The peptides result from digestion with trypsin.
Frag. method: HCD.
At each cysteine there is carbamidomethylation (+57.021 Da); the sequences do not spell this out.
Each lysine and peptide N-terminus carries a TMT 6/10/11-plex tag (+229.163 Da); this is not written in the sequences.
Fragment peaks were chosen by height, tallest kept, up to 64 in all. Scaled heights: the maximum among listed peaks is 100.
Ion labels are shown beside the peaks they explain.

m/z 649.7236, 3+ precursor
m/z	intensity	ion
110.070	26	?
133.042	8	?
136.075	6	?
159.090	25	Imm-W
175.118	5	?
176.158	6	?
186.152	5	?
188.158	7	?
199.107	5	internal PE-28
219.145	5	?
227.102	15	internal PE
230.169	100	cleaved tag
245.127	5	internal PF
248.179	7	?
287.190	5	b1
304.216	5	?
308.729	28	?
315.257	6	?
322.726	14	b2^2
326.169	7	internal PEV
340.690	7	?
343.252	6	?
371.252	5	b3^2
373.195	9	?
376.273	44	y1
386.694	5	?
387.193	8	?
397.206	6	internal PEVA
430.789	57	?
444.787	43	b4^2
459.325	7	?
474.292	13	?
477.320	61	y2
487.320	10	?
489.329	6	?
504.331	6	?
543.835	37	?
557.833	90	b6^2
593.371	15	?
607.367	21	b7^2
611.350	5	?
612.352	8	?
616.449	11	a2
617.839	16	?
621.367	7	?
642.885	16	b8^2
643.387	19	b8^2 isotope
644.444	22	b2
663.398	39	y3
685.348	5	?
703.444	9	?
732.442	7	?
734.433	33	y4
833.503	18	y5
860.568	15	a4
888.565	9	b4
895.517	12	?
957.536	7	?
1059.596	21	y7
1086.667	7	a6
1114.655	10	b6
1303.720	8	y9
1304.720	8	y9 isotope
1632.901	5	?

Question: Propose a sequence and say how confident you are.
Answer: GKPFPEVAWTK
Estimated confidence: secure, 99%

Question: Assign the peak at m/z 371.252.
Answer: The m/z 371.252 peak is b3^2, meaning the first 3 residues (GKP), charge 2+.

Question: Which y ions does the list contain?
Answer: y1, y2, y3, y4, y5, y7 and y9.

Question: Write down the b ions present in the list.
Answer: b1, b2, b3, b4, b6, b7 and b8.

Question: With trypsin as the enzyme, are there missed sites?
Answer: It has none.